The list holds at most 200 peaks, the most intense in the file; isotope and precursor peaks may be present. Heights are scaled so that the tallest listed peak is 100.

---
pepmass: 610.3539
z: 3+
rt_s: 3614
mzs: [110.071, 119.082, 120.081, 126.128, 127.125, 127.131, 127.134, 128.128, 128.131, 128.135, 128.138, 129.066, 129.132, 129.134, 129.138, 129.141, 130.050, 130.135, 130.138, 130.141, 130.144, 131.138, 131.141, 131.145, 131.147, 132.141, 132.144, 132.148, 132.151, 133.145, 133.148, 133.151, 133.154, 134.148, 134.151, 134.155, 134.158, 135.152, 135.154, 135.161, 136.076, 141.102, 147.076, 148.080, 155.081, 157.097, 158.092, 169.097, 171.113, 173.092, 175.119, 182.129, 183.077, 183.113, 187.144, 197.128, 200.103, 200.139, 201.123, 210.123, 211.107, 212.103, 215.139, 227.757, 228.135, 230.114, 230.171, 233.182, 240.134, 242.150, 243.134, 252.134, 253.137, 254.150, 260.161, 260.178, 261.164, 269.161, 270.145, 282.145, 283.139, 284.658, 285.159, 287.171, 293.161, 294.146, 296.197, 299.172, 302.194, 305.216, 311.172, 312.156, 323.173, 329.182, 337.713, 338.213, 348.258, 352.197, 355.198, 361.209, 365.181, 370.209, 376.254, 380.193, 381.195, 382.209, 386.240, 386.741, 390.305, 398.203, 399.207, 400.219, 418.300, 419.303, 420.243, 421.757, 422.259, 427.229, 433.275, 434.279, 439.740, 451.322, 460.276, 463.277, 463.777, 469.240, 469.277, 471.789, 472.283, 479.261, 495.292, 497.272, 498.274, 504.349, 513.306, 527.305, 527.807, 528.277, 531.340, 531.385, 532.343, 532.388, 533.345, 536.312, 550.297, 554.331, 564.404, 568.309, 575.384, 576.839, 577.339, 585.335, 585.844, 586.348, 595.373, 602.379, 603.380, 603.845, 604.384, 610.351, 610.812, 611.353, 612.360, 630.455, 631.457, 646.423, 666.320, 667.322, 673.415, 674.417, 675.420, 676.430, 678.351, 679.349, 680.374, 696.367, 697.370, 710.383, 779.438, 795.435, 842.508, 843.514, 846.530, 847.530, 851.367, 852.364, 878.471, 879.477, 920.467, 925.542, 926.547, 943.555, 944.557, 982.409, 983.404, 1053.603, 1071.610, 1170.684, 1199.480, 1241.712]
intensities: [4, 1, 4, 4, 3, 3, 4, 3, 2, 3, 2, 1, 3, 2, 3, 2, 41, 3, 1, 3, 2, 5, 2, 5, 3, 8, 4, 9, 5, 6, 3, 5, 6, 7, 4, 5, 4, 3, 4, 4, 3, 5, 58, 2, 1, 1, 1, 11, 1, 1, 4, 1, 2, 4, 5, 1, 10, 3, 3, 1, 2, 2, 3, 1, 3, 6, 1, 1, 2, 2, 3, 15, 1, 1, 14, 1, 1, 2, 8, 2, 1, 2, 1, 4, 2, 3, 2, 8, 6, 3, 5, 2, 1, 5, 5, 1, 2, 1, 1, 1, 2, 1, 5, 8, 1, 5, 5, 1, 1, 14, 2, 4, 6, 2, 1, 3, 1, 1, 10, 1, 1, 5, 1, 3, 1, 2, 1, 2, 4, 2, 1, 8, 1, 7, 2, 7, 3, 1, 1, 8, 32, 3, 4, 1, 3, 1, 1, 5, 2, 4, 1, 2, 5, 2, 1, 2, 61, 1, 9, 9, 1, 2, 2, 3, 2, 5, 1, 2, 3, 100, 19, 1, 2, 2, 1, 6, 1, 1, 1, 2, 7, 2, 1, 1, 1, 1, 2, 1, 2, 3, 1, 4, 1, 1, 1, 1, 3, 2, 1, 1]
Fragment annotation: 147.076 is y1 +Q, 260.161 is y2 +L, 361.209 is y3 +T, 460.276 is y4 +V, 376.254 is b1 +[TMTpro]-A, 433.275 is b2 +G, 532.343 is b3 +V, 603.380 is b4 +A, 674.417 is b5 +A, 842.508 is b7 +PA, 943.555 is b8 +T, 1071.610 is b9 +Q, 1170.684 is b10 +V, 1241.712 is b11 +A, 129.066 is y1-H2O, 242.150 is y2-H2O, 243.134 is y2-NH3, 925.542 is b8-H2O, 1053.603 is b9-H2O, 348.258 is a1, 504.349 is a3, 575.384 is a4, 646.423 is a5, 610.351 is precursor^3, 141.102 is int AP-CO, 155.081 is int AT-H2O, 157.097 is int GV, 169.097 is int AP, 171.113 is int VA, 173.092 is int AT, 183.113 is int VT-H2O, 187.144 is int TL-CO, 197.128 is int TL-H2O, 200.103 is int AQ, 200.139 is int QV-CO, 201.123 is int VT, 212.103 is int TQ-H2O, 215.139 is int TL, 228.135 is int QV, 230.114 is int TQ, 240.134 is int AAP, 252.134 is int PAT-H2O, 270.145 is int PAT, 299.172 is int QVA, 311.172 is int AAPA, 329.182 is int TQV, 398.203 is int PATQ, 400.219 is int ATQV, 427.229 is int QVAQ, 497.272 is int PATQV, 568.309 is int PATQVA, 305.216 is tag ion, 126.128 is reporter, 127.125 is reporter, 127.131 is reporter, 127.134 is reporter, 128.128 is reporter, 128.131 is reporter, 128.135 is reporter, 128.138 is reporter, 129.132 is reporter, 129.134 is reporter, 129.138 is reporter, 129.141 is reporter, 130.135 is reporter, 130.138 is reporter, 130.141 is reporter, 130.144 is reporter, 131.138 is reporter, 131.141 is reporter, 131.145 is reporter, 131.147 is reporter, 132.141 is reporter, 132.144 is reporter, 132.148 is reporter, 132.151 is reporter, 133.145 is reporter, 133.148 is reporter, 133.151 is reporter, 133.154 is reporter, 134.148 is reporter, 134.151 is reporter, 134.155 is reporter, 134.158 is reporter, 135.152 is reporter, 135.154 is reporter, 135.161 is reporter, 148.080 is y1 13C, 253.137 is int PAT-H2O 13C, 261.164 is y2 13C, 399.207 is int PATQ 13C, 434.279 is b2 13C, 498.274 is int PATQV 13C, 533.345 is b3 13C, 604.384 is b4 13C, 675.420 is b5 13C, 676.430 is b5 13C2, 843.514 is b7 13C, 926.547 is b8-H2O 13C, 944.557 is b8 13C
Ranked matches:
1. [TMTpro]-AGVAAPATQVAQVTLQ (confidence 99%)
Modifications: a TMTpro tag on the N-terminus
Formula: C74[13C]7H138N20[15N]2O25
Cleavages seen: 14 of 15
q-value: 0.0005
Taxon: Homo sapiens
Peptide ends: one end was not made by the enzyme
Residues whose order the peaks leave open: P6-A7

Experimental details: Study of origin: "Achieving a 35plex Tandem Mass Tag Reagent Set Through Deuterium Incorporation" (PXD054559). Material from Homo sapiens was analysed. Experimental condition: material: cells. The peptides result from digestion with trypsin. The fragments were produced by HCD.